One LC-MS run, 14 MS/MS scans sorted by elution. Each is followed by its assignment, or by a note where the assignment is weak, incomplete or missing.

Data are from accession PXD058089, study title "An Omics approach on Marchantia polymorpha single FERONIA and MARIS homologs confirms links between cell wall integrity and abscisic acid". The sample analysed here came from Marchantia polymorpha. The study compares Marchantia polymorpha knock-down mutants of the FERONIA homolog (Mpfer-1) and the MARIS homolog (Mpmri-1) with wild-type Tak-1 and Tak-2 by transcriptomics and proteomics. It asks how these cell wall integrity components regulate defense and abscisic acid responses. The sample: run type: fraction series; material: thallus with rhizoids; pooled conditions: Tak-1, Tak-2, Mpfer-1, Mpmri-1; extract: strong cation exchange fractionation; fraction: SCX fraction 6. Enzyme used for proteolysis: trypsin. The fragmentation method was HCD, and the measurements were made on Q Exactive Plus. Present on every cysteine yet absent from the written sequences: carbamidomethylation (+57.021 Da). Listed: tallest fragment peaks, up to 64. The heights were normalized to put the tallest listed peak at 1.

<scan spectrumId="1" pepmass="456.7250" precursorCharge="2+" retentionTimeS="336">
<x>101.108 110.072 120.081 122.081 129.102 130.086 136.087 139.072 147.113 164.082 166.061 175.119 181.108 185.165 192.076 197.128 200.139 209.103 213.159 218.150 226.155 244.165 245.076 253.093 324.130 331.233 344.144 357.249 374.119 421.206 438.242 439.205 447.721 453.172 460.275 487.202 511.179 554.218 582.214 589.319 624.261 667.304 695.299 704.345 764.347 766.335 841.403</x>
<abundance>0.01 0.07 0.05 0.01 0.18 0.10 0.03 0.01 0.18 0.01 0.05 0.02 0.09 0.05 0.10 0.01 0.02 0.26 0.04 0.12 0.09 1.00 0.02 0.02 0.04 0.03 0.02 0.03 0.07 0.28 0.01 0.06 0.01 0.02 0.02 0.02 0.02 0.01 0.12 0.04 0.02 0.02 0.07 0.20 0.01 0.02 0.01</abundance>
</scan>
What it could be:
  AHDEEIAK [almost certain]
Modifications: none
Formula: C38H61N11O15
Theoretical neutral mass: 911.4349 Da
Fragment assignments: 147.113 = y1+, 218.150 = y2+, 331.233 = y3+, 460.275 = y4+, 589.319 = y5+, 704.345 = y6+, 841.403 = y7+, 421.206 = y7++, 209.103 = b2+, 324.130 = b3+, 453.172 = b4+, 582.214 = b5+, 695.299 = b6+, 766.335 = b7+, 129.102 = y1-H2O+, 130.086 = y1-NH3+, 200.139 = y2-H2O+, 181.108 = a2+, 554.218 = a5+, 667.304 = a6+, 447.721 = prec-H2O++, 245.076 = internal-DE, 253.093 = internal-HD, 374.119 = internal-DEE, 487.202 = internal-DEEI, 511.179 = internal-HDEE, 101.108 = imm K, 110.072 = imm H

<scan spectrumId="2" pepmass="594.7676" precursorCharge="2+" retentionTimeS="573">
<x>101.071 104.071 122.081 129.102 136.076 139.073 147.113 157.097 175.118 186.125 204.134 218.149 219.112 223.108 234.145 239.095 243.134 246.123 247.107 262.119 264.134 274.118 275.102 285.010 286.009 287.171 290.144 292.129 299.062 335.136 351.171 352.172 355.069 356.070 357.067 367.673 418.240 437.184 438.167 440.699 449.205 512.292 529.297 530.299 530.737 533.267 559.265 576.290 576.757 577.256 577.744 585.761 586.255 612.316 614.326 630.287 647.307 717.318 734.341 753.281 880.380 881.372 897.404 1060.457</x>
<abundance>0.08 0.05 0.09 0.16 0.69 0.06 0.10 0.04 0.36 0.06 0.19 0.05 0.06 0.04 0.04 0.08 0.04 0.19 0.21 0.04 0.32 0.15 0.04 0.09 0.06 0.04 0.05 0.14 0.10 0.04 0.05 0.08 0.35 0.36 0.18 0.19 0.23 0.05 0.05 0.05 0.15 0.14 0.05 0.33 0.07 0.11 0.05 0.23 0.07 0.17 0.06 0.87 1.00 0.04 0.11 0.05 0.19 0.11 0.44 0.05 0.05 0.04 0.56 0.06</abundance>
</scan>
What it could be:
  QYYSNDKDR [almost certain]
Modifications: none
Formula: C50H73N15O19
Theoretical neutral mass: 1187.5207 Da
From protein: 2-oxoglutarate dehydrogenase, mitochondrial (AXG93_4188s1010, A0A176WDE6)
Species: Marchantia polymorpha
Fragment assignments: 175.118 = y1+, 290.144 = y2+, 418.240 = y3+, 533.267 = y4+, 647.307 = y5+, 734.341 = y6+, 367.673 = y6++, 897.404 = y7+, 449.205 = y7++, 1060.457 = y8+, 530.737 = y8++, 292.129 = b2+, 630.287 = y5-NH3+, 717.318 = y6-NH3+, 880.380 = y7-NH3+, 274.118 = b2-H2O+, 275.102 = b2-NH3+, 437.184 = b3-H2O+, 438.167 = b3-NH3+, 753.281 = b6-H2O+, 881.372 = b7-H2O+, 101.071 = a1+, 264.134 = a2+, 585.761 = prec-H2O++, 586.255 = prec-NH3++, 136.076 = imm Y

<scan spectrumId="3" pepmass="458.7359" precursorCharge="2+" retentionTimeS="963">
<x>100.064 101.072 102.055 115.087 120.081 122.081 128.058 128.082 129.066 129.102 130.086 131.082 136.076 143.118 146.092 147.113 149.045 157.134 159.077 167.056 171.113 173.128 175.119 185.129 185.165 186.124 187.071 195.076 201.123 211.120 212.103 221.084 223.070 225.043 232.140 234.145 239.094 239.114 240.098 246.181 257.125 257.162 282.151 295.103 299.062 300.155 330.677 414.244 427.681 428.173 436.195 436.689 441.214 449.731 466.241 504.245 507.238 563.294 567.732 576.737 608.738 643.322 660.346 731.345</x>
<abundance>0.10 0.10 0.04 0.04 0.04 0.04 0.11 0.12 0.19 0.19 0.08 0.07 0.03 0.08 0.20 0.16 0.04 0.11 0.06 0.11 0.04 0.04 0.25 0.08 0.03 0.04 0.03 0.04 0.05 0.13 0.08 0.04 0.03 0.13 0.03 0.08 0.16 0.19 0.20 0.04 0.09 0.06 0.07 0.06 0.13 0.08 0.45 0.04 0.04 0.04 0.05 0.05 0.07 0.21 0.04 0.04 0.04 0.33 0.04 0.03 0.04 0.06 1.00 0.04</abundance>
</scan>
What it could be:
  QQPPYQR [highly likely]
Modifications: none
Formula: C40H61N13O12
Theoretical neutral mass: 915.4563 Da
From protein: Uncharacterized protein (AXG93_2584s1480, A0A176VGN8)
Species: Marchantia polymorpha
Fragment assignments: 175.119 = y1+, 466.241 = y3+, 563.294 = y4+, 282.151 = y4++, 660.346 = y5+, 330.677 = y5++, 257.125 = b2+, 643.322 = y5-NH3+, 239.114 = b2-H2O+, 240.098 = b2-NH3+, 101.072 = a1+, 449.731 = prec-H2O++, 136.076 = imm Y

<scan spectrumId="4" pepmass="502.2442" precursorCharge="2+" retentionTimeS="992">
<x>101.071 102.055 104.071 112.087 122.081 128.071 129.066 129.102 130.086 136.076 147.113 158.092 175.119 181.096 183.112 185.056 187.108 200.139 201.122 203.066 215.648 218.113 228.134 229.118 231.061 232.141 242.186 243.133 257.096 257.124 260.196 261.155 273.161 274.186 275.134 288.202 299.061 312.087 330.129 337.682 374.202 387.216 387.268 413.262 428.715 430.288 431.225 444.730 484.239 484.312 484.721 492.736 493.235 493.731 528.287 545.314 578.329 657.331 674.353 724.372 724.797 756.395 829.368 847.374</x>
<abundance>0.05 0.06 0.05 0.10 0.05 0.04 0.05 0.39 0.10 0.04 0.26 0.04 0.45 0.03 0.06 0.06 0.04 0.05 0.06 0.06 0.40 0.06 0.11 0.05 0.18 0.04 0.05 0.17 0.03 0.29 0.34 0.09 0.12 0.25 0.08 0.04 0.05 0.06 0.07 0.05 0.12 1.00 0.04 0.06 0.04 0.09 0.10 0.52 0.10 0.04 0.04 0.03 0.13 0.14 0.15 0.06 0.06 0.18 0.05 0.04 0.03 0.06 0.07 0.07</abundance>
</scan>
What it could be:
  DDVEDVRR [almost certain]
Modifications: none
Formula: C39H66N14O17
Theoretical neutral mass: 1002.4730 Da
Fragment assignments: 175.119 = y1+, 430.288 = y3+, 545.314 = y4+, 273.161 = y4++, 674.353 = y5+, 337.682 = y5++, 387.216 = y6++, 444.730 = y7++, 231.061 = b2+, 330.129 = b3+, 829.368 = b7+, 158.092 = y1-NH3+, 413.262 = y3-NH3+, 528.287 = y4-NH3+, 657.331 = y5-NH3+, 756.395 = y6-NH3+, 203.066 = a2+, 493.235 = prec-H2O++, 493.731 = prec-NH3++, 201.122 = internal-VE-CO, 229.118 = internal-VE, 102.055 = imm E, 112.087 = imm R-NH3

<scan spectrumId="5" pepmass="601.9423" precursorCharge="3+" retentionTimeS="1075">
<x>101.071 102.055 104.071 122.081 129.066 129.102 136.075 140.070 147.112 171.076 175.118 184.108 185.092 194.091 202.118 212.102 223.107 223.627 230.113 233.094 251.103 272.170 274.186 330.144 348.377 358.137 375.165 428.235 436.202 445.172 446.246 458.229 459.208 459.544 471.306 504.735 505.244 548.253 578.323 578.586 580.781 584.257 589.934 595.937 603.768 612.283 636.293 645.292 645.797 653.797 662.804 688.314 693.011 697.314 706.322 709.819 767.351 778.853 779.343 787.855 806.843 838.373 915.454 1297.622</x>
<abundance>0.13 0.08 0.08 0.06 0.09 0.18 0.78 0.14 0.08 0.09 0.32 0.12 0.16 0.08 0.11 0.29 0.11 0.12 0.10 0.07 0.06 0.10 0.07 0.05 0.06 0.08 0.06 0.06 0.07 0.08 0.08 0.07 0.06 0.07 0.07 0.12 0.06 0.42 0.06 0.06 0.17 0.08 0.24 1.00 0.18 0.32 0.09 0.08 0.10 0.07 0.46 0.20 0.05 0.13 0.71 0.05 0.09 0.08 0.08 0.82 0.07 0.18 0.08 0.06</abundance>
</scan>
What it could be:
  QTYSTQSSTTSADRDR [almost certain]
Modifications: none
Formula: C70H114N24O32
Theoretical neutral mass: 1802.8031 Da
Fragment assignments: 175.118 = y1+, 446.246 = y3+, 223.627 = y3++, 504.735 = y9++, 548.253 = y10++, 612.283 = y11++, 662.804 = y12++, 706.322 = y13++, 787.855 = y14++, 838.373 = y15++, 230.113 = b2+, 428.235 = y3-H2O+, 603.768 = y11-NH3++, 653.797 = y12-H2O++, 697.314 = y13-H2O++, 778.853 = y14-H2O++, 779.343 = y14-NH3++, 212.102 = b2-H2O+, 375.165 = b3-H2O+, 806.843 = b15-NH3++, 101.071 = a1+, 202.118 = a2+, 595.937 = prec-H2O+++, 223.107 = internal-YS-CO, 251.103 = internal-YS, 136.075 = imm Y

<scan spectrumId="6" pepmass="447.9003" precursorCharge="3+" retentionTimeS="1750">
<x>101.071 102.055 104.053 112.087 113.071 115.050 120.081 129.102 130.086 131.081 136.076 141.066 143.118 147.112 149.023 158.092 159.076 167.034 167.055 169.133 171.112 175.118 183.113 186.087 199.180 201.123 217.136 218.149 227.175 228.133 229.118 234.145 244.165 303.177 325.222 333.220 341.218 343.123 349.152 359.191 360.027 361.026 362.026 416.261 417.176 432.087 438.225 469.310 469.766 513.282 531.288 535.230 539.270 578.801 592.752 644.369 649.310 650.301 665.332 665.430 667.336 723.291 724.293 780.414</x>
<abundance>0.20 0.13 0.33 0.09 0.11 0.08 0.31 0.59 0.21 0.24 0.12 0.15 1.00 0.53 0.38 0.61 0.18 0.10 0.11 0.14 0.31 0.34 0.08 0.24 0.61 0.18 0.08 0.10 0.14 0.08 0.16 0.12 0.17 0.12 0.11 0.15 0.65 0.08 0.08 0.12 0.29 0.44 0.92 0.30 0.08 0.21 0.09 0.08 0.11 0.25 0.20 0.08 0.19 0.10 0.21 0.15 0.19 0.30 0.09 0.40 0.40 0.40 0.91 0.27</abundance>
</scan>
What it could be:
  NAMSGSEPVKPPK [almost certain]
Modifications: none
Formula: C57H96N16O19S
Theoretical neutral mass: 1340.6758 Da
From protein: Uncharacterized protein (Mp_3g18840, A0AAF6B2C0)
Species: Marchantia polymorpha
Fragment assignments: 147.112 = y1+, 244.165 = y2+, 341.218 = y3+, 171.112 = y3++, 469.310 = y4+, 665.430 = y6+, 333.220 = y6++, 469.766 = y9++, 513.282 = y10++, 578.801 = y11++, 186.087 = b2+, 129.102 = y1-H2O+, 130.086 = y1-NH3+, 158.092 = a2+, 325.222 = internal-PVK, 102.055 = imm E, 104.053 = imm M

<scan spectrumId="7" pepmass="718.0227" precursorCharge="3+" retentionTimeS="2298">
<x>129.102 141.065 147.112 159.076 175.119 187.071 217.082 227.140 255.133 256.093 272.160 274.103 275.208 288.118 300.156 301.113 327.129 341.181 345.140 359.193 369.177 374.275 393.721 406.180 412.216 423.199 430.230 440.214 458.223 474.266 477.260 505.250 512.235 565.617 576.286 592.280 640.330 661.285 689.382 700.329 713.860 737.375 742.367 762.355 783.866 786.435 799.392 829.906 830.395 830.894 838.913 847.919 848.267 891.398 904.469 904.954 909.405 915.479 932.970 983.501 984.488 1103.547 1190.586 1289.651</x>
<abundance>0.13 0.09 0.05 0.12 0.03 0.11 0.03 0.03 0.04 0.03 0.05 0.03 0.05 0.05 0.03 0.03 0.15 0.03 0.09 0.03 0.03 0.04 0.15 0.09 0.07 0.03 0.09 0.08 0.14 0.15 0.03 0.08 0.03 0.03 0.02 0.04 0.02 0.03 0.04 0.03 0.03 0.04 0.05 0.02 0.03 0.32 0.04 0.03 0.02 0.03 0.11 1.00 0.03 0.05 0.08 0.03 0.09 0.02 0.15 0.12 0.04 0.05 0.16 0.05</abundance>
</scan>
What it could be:
  ADTGLPNGHVSSTEPGEEVKK [almost certain]
Modifications: none
Formula: C90H146N26O35
Theoretical neutral mass: 2151.0444 Da
Fragment assignments: 147.112 = y1+, 275.208 = y2+, 374.275 = y3+, 689.382 = y6+, 786.435 = y7+, 393.721 = y7++, 915.479 = y8+, 1103.547 = y10+, 1190.586 = y11+, 1289.651 = y12+, 713.860 = y13++, 742.367 = y14++, 799.392 = y15++, 847.919 = y16++, 904.469 = y17++, 932.970 = y18++, 983.501 = y19++, 187.071 = b2+, 288.118 = b3+, 345.140 = b4+, 458.223 = b5+, 129.102 = y1-H2O+, 838.913 = y16-H2O++, 327.129 = b4-H2O+, 440.214 = b5-H2O+, 423.199 = b9-H2O++, 159.076 = a2+, 430.230 = a5+, 217.082 = internal-DT, 256.093 = internal-DTG-H2O, 272.160 = internal-TGL, 274.103 = internal-DTG, 406.180 = internal-PNGH, 505.250 = internal-PNGHV, 512.235 = internal-PGEEV, 592.280 = internal-PNGHVS, 640.330 = internal-PGEEVK

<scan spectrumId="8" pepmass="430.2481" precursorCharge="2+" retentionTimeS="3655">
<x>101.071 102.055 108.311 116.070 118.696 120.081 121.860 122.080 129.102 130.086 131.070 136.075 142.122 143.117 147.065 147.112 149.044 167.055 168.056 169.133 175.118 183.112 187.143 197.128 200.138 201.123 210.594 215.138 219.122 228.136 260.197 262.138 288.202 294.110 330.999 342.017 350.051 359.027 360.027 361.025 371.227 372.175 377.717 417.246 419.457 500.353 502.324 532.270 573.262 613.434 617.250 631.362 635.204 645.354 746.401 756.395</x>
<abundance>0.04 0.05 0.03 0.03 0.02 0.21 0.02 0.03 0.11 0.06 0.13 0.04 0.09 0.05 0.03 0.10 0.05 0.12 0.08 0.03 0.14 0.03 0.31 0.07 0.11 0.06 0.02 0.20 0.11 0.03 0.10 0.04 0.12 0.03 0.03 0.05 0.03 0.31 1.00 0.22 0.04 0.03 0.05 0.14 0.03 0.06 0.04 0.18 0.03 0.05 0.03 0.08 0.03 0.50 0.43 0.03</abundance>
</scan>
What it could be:
  ITLDELR [almost certain]
Modifications: none
Formula: C37H66N10O13
Theoretical neutral mass: 858.4811 Da
From protein: Cobalamin-independent methionine synthase MetE C-terminal/archaeal domain-containing protein (MARPO_0028s0065, A0A2R6X9I8)
Species: Marchantia polymorpha
Fragment assignments: 175.118 = y1+, 288.202 = y2+, 417.246 = y3+, 532.270 = y4+, 645.354 = y5+, 746.401 = y6+, 215.138 = b2+, 197.128 = b2-H2O+, 187.143 = a2+, 102.055 = imm E

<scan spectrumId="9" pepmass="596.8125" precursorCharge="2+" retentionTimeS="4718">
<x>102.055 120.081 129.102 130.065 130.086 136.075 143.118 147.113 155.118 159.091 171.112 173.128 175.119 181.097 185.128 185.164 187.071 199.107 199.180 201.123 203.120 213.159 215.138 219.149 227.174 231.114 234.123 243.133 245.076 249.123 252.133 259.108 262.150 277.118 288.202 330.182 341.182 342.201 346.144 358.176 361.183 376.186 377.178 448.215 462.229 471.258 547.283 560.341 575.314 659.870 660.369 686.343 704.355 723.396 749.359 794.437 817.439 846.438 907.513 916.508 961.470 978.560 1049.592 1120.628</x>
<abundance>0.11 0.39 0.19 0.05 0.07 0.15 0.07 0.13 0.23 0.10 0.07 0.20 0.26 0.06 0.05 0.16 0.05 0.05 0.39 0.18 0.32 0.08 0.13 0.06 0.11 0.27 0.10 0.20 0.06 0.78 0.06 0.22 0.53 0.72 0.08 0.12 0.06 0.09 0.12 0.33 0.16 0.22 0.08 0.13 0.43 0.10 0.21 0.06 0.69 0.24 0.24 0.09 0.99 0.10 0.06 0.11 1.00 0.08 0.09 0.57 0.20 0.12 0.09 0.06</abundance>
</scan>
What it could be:
  EFVLEITGER [almost certain]
Modifications: none
Formula: C53H85N13O18
Theoretical neutral mass: 1191.6136 Da
From protein: Prokaryotic-type class I peptide chain release factors domain-containing protein (AXG93_2931s1460, A0A176VWX4)
Species: Marchantia polymorpha
Fragment assignments: 175.119 = y1+, 361.183 = y3+, 462.229 = y4+, 575.314 = y5+, 704.355 = y6+, 817.439 = y7+, 916.508 = y8+, 277.118 = b2+, 376.186 = b3+, 686.343 = y6-H2O+, 259.108 = b2-H2O+, 358.176 = b3-H2O+, 471.258 = b4-H2O+, 102.055 = a1+, 249.123 = a2+, 185.164 = internal-VL-CO, 187.071 = internal-GE, 213.159 = internal-VL, 215.138 = internal-IT, 243.133 = internal-LE, 342.201 = internal-VLE, 120.081 = imm F

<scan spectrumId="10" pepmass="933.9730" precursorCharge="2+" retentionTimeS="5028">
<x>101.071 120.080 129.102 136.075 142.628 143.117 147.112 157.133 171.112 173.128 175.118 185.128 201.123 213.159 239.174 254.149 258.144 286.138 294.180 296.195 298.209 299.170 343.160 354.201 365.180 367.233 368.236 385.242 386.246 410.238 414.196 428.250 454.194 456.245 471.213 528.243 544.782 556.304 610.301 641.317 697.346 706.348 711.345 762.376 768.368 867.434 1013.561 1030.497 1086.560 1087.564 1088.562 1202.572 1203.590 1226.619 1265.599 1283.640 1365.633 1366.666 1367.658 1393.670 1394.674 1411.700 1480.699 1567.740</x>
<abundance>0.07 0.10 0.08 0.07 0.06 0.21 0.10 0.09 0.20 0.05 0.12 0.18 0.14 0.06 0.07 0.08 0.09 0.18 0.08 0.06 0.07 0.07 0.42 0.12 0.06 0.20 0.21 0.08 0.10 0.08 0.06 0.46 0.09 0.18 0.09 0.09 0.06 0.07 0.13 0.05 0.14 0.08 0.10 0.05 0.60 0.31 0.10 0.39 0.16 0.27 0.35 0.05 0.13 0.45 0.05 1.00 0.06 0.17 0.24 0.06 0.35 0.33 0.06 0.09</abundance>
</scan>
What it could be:
  GLDGIQGPVYVGTGCVFK [almost certain]
Modifications: only the fixed ones
Formula: C84H131N21O25S
Theoretical neutral mass: 1865.9346 Da
From protein: Cellulose synthase (AXG93_702s1210, A0A176W919)
Species: Marchantia polymorpha
Fragment assignments: 147.112 = y1+, 294.180 = y2+, 610.301 = y5+, 711.345 = y6+, 768.368 = y7+, 867.434 = y8+, 1030.497 = y9+, 1226.619 = y11+, 1283.640 = y12+, 1411.700 = y13+, 706.348 = y13++, 171.112 = b2+, 286.138 = b3+, 343.160 = b4+, 456.245 = b5+, 641.317 = b7+, 129.102 = y1-H2O+, 1394.674 = y13-NH3+, 697.346 = y13-H2O++, 143.117 = a2+, 258.144 = a3+, 428.250 = a5+, 254.149 = internal-GPV, 299.170 = internal-GIQ, 414.196 = internal-DGIQ, 101.071 = imm Q, 120.080 = imm F, 136.075 = imm Y

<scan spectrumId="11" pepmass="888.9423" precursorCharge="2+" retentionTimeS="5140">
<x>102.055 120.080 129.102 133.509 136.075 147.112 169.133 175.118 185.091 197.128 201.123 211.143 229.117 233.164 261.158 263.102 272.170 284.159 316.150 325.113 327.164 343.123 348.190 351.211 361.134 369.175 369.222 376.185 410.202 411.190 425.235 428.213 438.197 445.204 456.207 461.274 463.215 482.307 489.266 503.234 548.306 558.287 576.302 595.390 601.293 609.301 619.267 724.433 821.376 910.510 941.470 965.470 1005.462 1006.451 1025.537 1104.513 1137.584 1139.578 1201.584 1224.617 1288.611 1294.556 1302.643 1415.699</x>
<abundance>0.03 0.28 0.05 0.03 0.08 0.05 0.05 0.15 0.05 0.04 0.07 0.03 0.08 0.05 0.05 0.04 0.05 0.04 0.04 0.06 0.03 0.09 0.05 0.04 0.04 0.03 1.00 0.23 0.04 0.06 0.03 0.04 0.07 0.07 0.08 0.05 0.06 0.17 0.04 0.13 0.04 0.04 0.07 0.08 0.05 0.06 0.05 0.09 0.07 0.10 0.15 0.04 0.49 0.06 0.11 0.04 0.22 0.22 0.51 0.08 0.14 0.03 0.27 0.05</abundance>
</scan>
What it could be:
  LDFLSPVPSPDLSM[+15.9949]SR [almost certain]
Modifications: oxidation on M14
Formula: C78H125N19O26S
Theoretical neutral mass: 1775.8764 Da
Fragment assignments: 175.118 = y1+, 609.301 = y5+, 821.376 = y7+, 1005.462 = y9+, 503.234 = y9++, 1201.584 = y11+, 601.293 = y11++, 1288.611 = y12+, 229.117 = b2+, 376.185 = b3+, 489.266 = b4+, 576.302 = b5+, 941.470 = y9-CH4SO+, 1137.584 = y11-CH4SO+, 1224.617 = y12-CH4SO+, 558.287 = b5-H2O+, 201.123 = a2+, 348.190 = a3+, 461.274 = a4+, 548.306 = a5+, 284.159 = internal-SPV, 316.150 = internal-DLS, 463.215 = internal-DFLS, 120.080 = imm F

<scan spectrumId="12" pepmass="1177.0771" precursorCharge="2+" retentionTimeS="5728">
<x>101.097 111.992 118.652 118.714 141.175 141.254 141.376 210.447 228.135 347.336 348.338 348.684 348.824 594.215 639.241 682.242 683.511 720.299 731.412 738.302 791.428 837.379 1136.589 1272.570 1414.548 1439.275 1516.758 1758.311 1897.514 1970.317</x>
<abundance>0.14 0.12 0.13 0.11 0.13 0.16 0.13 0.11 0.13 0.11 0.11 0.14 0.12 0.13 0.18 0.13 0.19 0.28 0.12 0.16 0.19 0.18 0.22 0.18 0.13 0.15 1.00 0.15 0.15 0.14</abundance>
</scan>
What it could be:
  SGAM[+15.9949]EFVVPPADPSSFFPIDVK [about even]
Fragment assignments: 1136.589 = y10+, 1516.758 = y14+, 639.241 = b6+, 738.302 = b7+, 837.379 = b8+, 720.299 = b7-H2O+

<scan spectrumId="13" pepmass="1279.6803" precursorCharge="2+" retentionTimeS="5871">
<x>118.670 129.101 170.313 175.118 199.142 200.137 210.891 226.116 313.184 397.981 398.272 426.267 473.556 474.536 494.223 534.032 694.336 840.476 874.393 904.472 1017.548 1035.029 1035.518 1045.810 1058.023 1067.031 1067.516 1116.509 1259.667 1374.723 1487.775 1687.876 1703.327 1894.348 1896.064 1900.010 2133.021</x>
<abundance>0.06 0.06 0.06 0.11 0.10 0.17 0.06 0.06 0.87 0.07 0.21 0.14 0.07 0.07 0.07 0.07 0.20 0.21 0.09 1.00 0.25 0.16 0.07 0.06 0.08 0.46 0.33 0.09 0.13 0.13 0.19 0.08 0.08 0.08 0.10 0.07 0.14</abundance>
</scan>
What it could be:
  VVNIPNSM[+15.9949]TVLDELLPISIEM[+15.9949]AK [highly likely]
Modifications: oxidation on M8 and oxidation on M21
Formula: C112H192N26O37S2
Theoretical neutral mass: 2557.3383 Da
From protein: UDP-glucose 4,6-dehydratase (AXG93_4666s1170, A0A176W4M3)
Species: Marchantia polymorpha
Fragment assignments: 494.223 = y4+, 694.336 = y6+, 904.472 = y8+, 1017.548 = y9+, 1259.667 = y11+, 1487.775 = y13+, 1067.031 = y19++, 199.142 = b2+, 313.184 = b3+, 426.267 = b4+, 129.101 = y1-H2O+, 200.137 = y2-H2O+, 840.476 = y8-CH4SO+, 1035.029 = y19-CH4SO++, 1058.023 = y19-H2O++, 398.272 = a4+

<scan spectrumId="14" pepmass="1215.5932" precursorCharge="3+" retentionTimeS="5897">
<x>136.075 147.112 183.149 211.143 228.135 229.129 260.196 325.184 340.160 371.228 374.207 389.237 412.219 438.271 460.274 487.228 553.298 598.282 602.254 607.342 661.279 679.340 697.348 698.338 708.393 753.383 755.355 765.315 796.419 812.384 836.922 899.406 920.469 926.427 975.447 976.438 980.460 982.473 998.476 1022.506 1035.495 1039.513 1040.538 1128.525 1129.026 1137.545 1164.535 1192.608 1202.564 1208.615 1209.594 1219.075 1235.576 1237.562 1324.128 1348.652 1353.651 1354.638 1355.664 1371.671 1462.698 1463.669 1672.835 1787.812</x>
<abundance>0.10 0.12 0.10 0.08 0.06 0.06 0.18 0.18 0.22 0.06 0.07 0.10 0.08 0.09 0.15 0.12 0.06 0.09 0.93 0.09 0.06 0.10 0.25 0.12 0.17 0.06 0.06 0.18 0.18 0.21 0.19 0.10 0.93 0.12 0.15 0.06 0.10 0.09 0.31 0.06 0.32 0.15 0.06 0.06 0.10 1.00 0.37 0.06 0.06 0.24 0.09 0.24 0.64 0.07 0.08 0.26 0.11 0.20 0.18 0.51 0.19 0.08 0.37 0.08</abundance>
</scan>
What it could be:
  VSGGPLGEVSDPIYPGGQFDPLNLAEDPDTFAELK [almost certain]
Modifications: none
Formula: C164H246N38O56
Theoretical neutral mass: 3643.7570 Da
From protein: Chlorophyll a-b binding protein, chloroplastic (Mp_7g05530, A0AAF6BWF5)
Species: Marchantia polymorpha
Fragment assignments: 147.112 = y1+, 260.196 = y2+, 389.237 = y3+, 460.274 = y4+, 607.342 = y5+, 708.393 = y6+, 920.469 = y8+, 1035.495 = y9+, 1164.535 = y10+, 1235.576 = y11+, 1348.652 = y12+, 1462.698 = y13+, 1672.835 = y15+, 836.922 = y15++, 1137.545 = y21++, 1219.075 = y22++, 697.348 = b8+, 796.419 = b9+, 998.476 = b11+, 1208.615 = b13+, 1371.671 = b14+, 371.228 = y3-H2O+, 1129.026 = y21-NH3++, 679.340 = b8-H2O+, 980.460 = b11-H2O+, 1353.651 = b14-H2O+, 1209.594 = prec-H2O+++, 183.149 = internal-PL-CO, 211.143 = internal-PL, 228.135 = internal-LN, 325.184 = internal-PLN, 340.160 = internal-PGGQ, 374.207 = internal-PIY, 438.271 = internal-PLNL, 487.228 = internal-PGGQF, 602.254 = internal-PGGQFD, 661.279 = internal-PDTFAE, 136.075 = imm Y